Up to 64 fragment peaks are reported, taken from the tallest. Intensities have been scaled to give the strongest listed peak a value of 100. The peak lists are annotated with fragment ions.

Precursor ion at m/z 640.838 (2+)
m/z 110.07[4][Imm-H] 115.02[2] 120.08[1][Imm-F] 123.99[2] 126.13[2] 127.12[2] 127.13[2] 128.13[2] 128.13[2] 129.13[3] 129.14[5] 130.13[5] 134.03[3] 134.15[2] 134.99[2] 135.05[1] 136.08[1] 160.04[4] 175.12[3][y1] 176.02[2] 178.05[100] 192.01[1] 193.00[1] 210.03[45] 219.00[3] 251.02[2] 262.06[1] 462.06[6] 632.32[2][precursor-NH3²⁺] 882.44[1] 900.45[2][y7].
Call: (-17.03)-QIRPHC(+57.02)LAFR (0.60)

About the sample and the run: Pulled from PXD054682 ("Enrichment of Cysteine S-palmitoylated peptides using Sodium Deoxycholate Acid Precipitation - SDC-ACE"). The study's record names Acyrthosiphon pisum and Mus musculus. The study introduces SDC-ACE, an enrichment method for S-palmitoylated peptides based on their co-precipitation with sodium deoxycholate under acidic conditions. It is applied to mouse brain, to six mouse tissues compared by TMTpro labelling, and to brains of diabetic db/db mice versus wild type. Experimental condition: material: tissue membrane protein fraction (pooled TMT mix of six tissues); tmt channels: kidney, heart, brain, liver, brown adipose tissue, white adipose tissue (2 replicates each), tissue mixture; extract: SDC-ACE enriched de-palmitoylated peptides; method: TMTpro labelling, high pH RP fractionation, Orbitrap Exploris 480, HCD; fraction: high pH fraction 03. Digestion of the proteins employed trypsin. Fragmentation = HCD.